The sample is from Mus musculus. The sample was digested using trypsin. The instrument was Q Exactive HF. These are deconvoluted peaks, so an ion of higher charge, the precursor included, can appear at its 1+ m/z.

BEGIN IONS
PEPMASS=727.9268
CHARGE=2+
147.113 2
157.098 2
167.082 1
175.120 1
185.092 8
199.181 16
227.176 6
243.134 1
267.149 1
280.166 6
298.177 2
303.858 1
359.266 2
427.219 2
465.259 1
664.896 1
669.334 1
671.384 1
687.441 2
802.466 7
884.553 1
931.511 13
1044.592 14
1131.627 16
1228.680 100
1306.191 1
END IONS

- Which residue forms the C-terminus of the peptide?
  Lysine (K).

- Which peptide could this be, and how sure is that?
  ILPSLEDTLNLVK
Posterior probability: 0.99

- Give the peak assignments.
  147.113 [y1]; 157.098 [int. PS-28]; 167.082 [int. PS-18]; 185.092 [int. PS]; 199.181 [a2]; 227.176 [b2]; 243.134 [int. LE]; 280.166 [int. LPS-18]; 298.177 [int. LPS]; 359.266 [y3]; 427.219 [int. PSLE]; 671.384 [y12^2]; 687.441 [y6]; 802.466 [y7]; 931.511 [y8]; 1044.592 [y9]; 1131.627 [y10]; 1228.680 [y11]

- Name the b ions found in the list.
  b2.

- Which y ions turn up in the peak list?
  y1, y3, y6, y7, y8, y9, y10, y11 and y12.